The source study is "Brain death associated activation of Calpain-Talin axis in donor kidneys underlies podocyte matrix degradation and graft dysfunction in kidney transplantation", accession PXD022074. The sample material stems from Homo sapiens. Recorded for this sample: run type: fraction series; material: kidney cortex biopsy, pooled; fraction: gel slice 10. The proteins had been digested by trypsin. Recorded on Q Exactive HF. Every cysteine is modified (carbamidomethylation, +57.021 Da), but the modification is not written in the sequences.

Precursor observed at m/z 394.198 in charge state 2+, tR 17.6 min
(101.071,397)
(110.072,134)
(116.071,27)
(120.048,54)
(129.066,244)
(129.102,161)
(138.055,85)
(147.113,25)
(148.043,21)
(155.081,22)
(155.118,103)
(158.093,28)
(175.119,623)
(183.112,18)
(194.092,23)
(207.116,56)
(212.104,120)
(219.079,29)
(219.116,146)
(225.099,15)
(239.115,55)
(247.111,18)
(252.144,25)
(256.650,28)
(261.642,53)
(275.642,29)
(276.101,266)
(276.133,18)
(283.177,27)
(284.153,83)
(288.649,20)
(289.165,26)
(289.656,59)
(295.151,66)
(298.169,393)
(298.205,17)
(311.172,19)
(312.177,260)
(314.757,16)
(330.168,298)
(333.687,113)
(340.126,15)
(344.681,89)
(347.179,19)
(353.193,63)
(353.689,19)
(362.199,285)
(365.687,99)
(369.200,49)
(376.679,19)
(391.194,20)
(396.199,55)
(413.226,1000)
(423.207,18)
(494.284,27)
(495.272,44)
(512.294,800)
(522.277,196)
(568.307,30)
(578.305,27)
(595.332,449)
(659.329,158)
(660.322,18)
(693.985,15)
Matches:
* GAM(+15.99)VTHR 0.99
Elemental formula: C31H54N12O10S
Calculated mass: 786.3807 Da
Bonds covered: 6 of 6
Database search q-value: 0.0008
Source protein: Long-chain-fatty-acid--CoA ligase 1 (ACSL1, P33121)
Species: Homo sapiens
Stretches of unproven order: none
Ion assignments:
y1 175.12
y2 312.18
y3 413.23
y4 512.29
y4(2+) 256.65
y5 659.33
y5(2+) 330.17
y6(2+) 365.69
b2 129.07
b3 276.10
y1-NH3 158.09
y2-NH3 295.15
y3-NH3 396.20
y4-H2O 494.28
y4-NH3 495.27
y5-CH4SO 595.33
y5-CH4SO(2+) 298.17
y6-CH4SO(2+) 333.69
b3-CH4SO 212.10
b4-CH4SO 311.17
a2 101.07
prec-CH4SO(2+) 362.20
internal AM(+15.99) 219.08
internal M(+15.99)V-CO 219.12
internal TH 239.12
internal M(+15.99)V 247.11
Imm-H 110.07